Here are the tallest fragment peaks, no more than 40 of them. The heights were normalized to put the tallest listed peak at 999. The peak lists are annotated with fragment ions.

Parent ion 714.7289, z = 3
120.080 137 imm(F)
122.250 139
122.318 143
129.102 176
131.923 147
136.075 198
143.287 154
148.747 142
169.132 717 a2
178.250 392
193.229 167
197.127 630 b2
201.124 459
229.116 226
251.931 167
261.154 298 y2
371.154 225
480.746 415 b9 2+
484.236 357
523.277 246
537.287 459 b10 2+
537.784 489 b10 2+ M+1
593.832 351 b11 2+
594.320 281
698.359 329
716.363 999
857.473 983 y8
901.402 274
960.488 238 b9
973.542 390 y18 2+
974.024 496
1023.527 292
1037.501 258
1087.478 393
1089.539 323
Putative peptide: PVASPFHSHLLVPASDLINK
How sure: probable
PTMs: none | Calculated mass: 2141.1633 Da | Mass error: +0.7 ppm | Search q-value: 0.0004 | Measured neutral mass: 2141.165 Da

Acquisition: Enzyme: trypsin. Fragmentation | HCD.